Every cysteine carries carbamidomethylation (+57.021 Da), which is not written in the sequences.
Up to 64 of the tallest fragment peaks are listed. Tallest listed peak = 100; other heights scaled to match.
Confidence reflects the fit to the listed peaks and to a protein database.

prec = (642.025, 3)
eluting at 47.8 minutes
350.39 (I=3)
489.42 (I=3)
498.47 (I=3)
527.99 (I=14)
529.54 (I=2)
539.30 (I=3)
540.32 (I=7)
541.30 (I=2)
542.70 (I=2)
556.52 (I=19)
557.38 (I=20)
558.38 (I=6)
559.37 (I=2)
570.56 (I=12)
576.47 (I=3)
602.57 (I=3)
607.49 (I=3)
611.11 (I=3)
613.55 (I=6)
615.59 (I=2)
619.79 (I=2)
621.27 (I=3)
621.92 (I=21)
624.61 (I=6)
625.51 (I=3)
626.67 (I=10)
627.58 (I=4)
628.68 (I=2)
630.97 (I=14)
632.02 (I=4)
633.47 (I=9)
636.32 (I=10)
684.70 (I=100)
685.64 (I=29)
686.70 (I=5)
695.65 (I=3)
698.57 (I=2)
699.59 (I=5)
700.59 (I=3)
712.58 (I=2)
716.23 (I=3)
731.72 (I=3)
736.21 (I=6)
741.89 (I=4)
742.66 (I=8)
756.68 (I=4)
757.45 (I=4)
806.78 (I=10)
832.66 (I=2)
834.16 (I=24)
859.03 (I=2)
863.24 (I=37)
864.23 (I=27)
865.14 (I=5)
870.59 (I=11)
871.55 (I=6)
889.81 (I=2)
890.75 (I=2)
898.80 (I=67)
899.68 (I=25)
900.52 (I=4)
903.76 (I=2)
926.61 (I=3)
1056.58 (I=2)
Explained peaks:
  870.59 y8
  684.70 y12++
  741.89 y13++ +D
  806.78 y14++ +E
  863.24 y15++ +L
  898.80 y16++ +A
  557.38 b5
  527.99 b9++
  556.52 b10++ +G
  539.30 b5-H2O
  636.32 parent-H2O+++
  558.38 b5 M+1
  871.55 y8 M+1
Leading candidate: KALEDIRLDGNPINLSR (0.99)
Mods: none
Matched intensity: 50%
Bond coverage: 7 of 16
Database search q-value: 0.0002
Source protein: Epiphycan (Epyc, P70186)
Protein's organism: Mus musculus
Stretches of unproven order: I6-D9, N11-R17

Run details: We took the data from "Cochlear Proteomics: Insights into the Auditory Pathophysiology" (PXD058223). Material from Mus musculus was analysed. Cochlear proteomes of adult mice with normal hearing and with noise-induced hearing loss (after 130 dB SPL white noise) were compared, with neonatal mice as a third group. The aim was to find proteins and pathways linked to hearing loss and regeneration. Recorded for this sample: strain: BALB/c; material: cochlea. Peptides were produced with trypsin as the protease. Instrument and fragmentation method: LTQ Orbitrap Velos, CID. The fragment scans are low resolution (about ±0.5 m/z).